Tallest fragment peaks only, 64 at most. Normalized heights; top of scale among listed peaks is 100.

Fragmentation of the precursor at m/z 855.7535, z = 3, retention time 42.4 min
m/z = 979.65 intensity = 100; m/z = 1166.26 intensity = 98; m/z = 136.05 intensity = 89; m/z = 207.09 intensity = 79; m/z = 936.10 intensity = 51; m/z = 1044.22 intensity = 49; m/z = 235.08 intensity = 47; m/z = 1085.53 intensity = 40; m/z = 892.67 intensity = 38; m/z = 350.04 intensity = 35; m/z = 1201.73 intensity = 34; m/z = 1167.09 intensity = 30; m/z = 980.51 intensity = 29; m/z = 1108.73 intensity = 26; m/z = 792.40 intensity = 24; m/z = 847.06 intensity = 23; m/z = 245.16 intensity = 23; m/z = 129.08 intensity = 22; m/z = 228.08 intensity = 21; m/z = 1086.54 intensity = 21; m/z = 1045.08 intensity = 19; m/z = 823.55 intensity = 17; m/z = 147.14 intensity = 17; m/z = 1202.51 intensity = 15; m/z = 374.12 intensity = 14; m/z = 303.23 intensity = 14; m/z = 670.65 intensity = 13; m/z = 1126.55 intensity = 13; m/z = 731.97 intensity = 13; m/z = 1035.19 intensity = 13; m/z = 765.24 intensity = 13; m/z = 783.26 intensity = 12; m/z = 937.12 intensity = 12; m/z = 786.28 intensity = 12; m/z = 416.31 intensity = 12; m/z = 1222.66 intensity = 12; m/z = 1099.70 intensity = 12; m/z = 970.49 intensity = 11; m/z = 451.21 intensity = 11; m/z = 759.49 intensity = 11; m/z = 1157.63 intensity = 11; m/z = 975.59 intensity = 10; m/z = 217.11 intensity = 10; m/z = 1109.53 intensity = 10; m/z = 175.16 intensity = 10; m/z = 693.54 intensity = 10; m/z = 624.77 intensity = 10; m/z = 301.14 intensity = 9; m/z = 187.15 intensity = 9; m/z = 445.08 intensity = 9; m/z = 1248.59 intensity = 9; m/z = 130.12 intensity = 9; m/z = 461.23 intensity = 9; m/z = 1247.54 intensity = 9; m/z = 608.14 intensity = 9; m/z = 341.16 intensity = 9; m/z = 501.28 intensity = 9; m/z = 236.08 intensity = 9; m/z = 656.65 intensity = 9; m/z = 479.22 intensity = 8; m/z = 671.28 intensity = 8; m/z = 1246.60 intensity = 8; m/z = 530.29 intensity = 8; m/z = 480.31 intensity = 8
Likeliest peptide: YADEESSASGVRIDPTQTQNLGVK 99%
Modifications: none | Calculated monoisotopic mass: 2564.2354 Da | Share of listed intensity explained: 66% | Measured neutral mass: 2564.239 Da | Stretches of unproven order: A8-D14, P15-Q17, T18-Q19, G22-V23
Annotated peaks:
  979.65 y_19++
  1166.26 y_22++
  136.05 Y immonium
  207.09 a_2
  936.10 y_18++
  1044.22 y_20++
  235.08 b_2
  1085.53 y_10
  892.67 y_17++
  350.04 b_3
  1201.73 y_23++
  1108.73 y_21++
  129.08 y_1-H2O
  228.08 y_2-H2O
  1086.54 y_10 M+1
  147.14 y_1
  303.23 y_3
  731.97 b_14-H2O++
  1035.19 y_20-H2O++
  416.31 y_4
  1099.70 y_21-H2O++
  970.49 y_9-H2O or y_19-H2O++
  759.49 y_7
  217.11 b_2-H2O
  461.23 b_4-H2O
  608.14 b_5
  479.22 b_4
  530.29 y_5

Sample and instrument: Digested with trypsin. For these measurements the instrument was Orbitrap Fusion and fragmentation was done by HCD. Fragment masses are of low resolution, good to about 0.5 m/z.